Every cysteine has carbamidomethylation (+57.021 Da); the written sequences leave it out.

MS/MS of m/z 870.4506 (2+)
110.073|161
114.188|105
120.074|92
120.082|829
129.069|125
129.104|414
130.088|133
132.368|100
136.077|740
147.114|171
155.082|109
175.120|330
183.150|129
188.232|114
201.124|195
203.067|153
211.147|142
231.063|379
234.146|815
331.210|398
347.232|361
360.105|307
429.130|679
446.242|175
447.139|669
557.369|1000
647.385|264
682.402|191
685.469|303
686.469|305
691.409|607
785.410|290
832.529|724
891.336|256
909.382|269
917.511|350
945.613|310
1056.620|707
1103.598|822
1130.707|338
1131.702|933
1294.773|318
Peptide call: DDESYGQIFKPIISK
Match confidence: 0.99
PTMs: none
Formula: C79H122N18O26
Error: +5.1 ppm
Source protein: Histone deacetylase 2 (HDAC2, Q92769)
Residues: 234-248
Protein's organism: Homo sapiens
Residues the ladder does not order: G6-Q7, P11-I12
Assignments: y5 (557.369), Imm-F (120.082), y2 (234.146), Imm-Y (136.077), y7 (832.529), b4-H2O (429.130), b4 (447.139), y1-H2O (129.104), b2 (231.063), y3 (347.232), y10 (1130.707), y8 (945.613), b3 (360.105), y6 (685.469), y11²⁺ (647.385), b8-NH3 (891.336), int(IS) (201.124), int(GQIF) (446.242), y1 (147.114), a2 (203.067), int(PI) (211.147), y1-NH3 (130.088), int(PI-CO) (183.150)

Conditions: Sampled organism(s): Homo sapiens. Precursors were fragmented using HCD.